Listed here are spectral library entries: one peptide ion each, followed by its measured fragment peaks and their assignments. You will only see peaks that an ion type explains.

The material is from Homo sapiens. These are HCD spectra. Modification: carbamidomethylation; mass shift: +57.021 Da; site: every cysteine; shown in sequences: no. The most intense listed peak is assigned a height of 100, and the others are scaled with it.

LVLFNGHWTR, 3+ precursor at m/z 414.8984
110.072	11	imm(H)
120.081	56	imm(F)
175.120	14	y1
185.166	100	a2
195.088	5	internal GH
213.161	26	b2
233.166	43	internal LF-CO
261.161	12	internal LF
262.120	6	internal FN
276.167	12	y2
296.151	6	internal HW-CO
300.157	12	y4(2+)
324.147	14	internal HW
328.669	7	y5(2+)
377.176	7	y6-NH3(2+)
385.690	23	y6(2+)
450.713	12	y7-NH3(2+)
459.224	43	y7(2+)
462.247	35	y3
507.255	9	y8-NH3(2+)
515.767	33	y8(2+)
565.303	5	y9(2+)
599.308	17	y4
656.329	42	y5
753.348	10	y6-NH3
770.372	87	y6
900.411	7	y7-NH3
917.441	35	y7
Confidence: 0.99

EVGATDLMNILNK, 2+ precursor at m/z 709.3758
129.103	20	y1-H2O
147.114	16	y1
201.124	100	a2
211.109	34	b2-H2O
229.119	14	b2
261.156	32	y2
268.132	23	b3-H2O
286.141	15	b3
339.166	18	b4-H2O
374.242	23	y3
440.216	16	b5-H2O
487.325	12	y4
601.371	17	y5
732.408	26	y6
845.496	17	y7
960.519	31	y8
1061.571	38	y9
1189.629	47	y11
Confidence: 0.99

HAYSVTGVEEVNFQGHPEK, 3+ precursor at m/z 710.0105
110.072	32	imm(H)
120.081	22	imm(F)
129.103	24	y1-H2O
209.104	76	b2
349.671	21	b7-H2O(2+)
354.159	19	b3-H2O
373.210	100	y3
408.209	19	b8(2+)
540.258	35	b5-H2O
567.289	32	y5
659.311	24	b6
695.344	34	y6
716.339	86	b7
815.400	70	b8
956.461	91	y8
1055.525	30	y9
1073.502	72	b10
Confidence: 0.99

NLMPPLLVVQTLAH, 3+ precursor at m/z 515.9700
110.072	14	imm(H)
156.078	100	y1
200.141	90	a2
227.116	32	y2
228.136	55	b2
308.200	28	internal PPL
421.282	18	internal PPLL
441.247	33	y4
520.354	24	internal PPLLV
552.286	28	y5-NH3
569.310	34	y5
585.363	20	y11-H2O(2+)
594.366	55	y11(2+)
668.376	53	y6
Confidence: 0.99

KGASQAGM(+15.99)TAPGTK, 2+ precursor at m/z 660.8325
129.102	14	y1-H2O
147.112	7	y1
186.123	3	b2
248.160	5	y2
257.160	4	b3
305.184	5	y3
326.185	3	b4-H2O
384.222	7	y4-H2O
402.233	59	y4
472.245	3	b5
473.269	4	y5
543.294	5	b6
628.832	100	prec-CH4SO(2+)
651.828	14	prec-H2O(2+)
652.324	19	prec-NH3(2+)
778.372	8	y8
785.416	3	y9-CH4SO
849.406	10	y9
855.427	10	b10-CH4SO
901.423	3	b10-H2O
902.406	3	b10-NH3
919.426	26	b10
1064.498	4	y11
1174.559	4	b13
1192.569	8	y13
Confidence: 0.99